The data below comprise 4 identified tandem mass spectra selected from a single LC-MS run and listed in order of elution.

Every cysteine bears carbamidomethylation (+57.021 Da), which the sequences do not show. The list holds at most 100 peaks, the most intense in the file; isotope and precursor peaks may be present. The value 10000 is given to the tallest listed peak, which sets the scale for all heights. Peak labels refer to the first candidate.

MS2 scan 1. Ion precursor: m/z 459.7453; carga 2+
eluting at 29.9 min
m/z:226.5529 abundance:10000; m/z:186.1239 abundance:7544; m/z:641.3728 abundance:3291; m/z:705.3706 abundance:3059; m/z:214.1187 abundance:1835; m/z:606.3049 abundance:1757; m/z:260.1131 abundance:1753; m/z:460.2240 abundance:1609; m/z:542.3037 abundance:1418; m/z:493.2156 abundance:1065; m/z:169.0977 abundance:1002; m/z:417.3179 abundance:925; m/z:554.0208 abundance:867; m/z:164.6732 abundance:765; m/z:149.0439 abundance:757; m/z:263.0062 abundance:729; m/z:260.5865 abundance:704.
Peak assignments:
| m/z | ion |
|---|---|
| 493.2156 | y4 |
| 606.3049 | y5 |
| 705.3706 | y6 |
| 214.1187 | b2 |
| 542.3037 | y5-CH4SO |
| 641.3728 | y6-CH4SO |
| 186.1239 | a2 |
Candidate: NVVLM(+15.99)NGR (strong)
Modifications: oxidation on M5
Theoretical neutral mass: 917.4753 Da
Precursor mass error: +0.8 ppm
Backbone bonds with an ion: 3 of 7
Observed mass: 917.476 Da

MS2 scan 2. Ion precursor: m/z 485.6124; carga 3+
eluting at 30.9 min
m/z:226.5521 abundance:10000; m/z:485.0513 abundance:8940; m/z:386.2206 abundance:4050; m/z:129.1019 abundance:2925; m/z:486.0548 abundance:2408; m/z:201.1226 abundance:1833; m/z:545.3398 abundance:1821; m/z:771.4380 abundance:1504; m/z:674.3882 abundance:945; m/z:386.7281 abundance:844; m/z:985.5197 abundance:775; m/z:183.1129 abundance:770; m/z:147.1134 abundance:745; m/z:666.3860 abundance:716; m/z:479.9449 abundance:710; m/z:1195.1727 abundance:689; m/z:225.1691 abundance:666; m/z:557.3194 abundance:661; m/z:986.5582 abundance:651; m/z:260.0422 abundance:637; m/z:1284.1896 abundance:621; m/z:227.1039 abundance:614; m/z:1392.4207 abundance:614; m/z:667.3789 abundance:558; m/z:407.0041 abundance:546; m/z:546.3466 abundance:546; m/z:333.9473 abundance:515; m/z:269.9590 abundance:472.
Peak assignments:
| m/z | ion |
|---|---|
| 147.1134 | y1 |
| 545.3398 | y4 |
| 674.3882 | y5 |
| 771.4380 | y6 |
| 386.2206 | y6++ |
| 985.5197 | y8 |
| 557.3194 | y9++ |
| 129.1019 | y1-H2O |
| 666.3860 | b6-H2O |
| 667.3789 | b6-NH3 |
| 201.1226 | a2 |
| 479.9449 | precursor-NH3+++ |
| 227.1039 | internal-PE |
| 546.3466 | y4 M+1 |
Candidate: EVLKVDPELERK (very strong)
Modifications: none
Theoretical neutral mass: 1453.8140 Da
Precursor mass error: +0.9 ppm
Backbone bonds with an ion: 6 of 11
Observed mass: 1453.815 Da

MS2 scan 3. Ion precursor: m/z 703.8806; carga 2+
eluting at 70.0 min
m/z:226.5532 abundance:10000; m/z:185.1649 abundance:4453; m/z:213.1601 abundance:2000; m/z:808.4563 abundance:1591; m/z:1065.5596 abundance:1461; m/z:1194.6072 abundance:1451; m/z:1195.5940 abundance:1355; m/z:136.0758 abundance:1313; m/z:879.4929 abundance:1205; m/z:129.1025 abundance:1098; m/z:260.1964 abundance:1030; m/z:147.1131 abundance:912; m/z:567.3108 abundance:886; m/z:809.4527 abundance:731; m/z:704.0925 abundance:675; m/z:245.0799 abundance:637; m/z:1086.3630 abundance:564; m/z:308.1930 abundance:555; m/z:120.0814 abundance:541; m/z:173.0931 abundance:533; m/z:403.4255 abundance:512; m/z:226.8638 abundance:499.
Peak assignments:
| m/z | ion |
|---|---|
| 147.1131 | y1 |
| 567.3108 | y5 |
| 808.4563 | y8 |
| 879.4929 | y9 |
| 1065.5596 | y11 |
| 1194.6072 | y12 |
| 213.1601 | b2 |
| 129.1025 | y1-H2O |
| 185.1649 | a2 |
| 136.0758 | imm Y |
| 809.4527 | y8 M+1 |
Candidate: VIEDAAGALGSLYK (strong)
Modifications: none
Theoretical neutral mass: 1405.7453 Da
Precursor mass error: +1.0 ppm
Backbone bonds with an ion: 6 of 13
Observed mass: 1405.747 Da

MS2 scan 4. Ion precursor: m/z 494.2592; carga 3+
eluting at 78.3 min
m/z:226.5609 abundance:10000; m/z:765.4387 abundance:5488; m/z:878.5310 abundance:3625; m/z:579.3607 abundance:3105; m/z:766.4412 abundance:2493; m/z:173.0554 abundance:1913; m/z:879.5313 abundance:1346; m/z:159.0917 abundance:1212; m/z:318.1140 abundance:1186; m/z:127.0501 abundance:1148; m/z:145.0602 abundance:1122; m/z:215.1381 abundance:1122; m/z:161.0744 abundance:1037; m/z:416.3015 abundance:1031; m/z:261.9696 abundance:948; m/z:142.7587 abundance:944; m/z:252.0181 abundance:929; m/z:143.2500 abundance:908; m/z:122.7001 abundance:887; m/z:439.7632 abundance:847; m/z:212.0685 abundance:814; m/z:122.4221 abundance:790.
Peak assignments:
| m/z | ion |
|---|---|
| 416.3015 | y3 |
| 579.3607 | y4 |
| 765.4387 | y5 |
| 878.5310 | y6 |
| 439.7632 | y6++ |
| 173.0554 | b2 |
| 212.0685 | b3-H2O |
| 145.0602 | a2 |
| 318.1140 | internal-GME |
| 159.0917 | imm W |
| 766.4412 | y5 M+1 |
| 879.5313 | y6 M+1 |
Candidate: DGGMEIIWYIRK (strong)
Modifications: none
Theoretical neutral mass: 1479.7544 Da
Precursor mass error: +0.9 ppm
Backbone bonds with an ion: 5 of 11
Observed mass: 1479.756 Da

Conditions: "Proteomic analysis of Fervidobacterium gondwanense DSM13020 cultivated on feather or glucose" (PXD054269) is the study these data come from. Sample: Fervidobacterium gondwanense DSM 13020. Sample details: strain: DSM 13020; genome: CP126501. Enzyme: trypsin. The experiment used Orbitrap Exploris 480 as its mass spectrometer.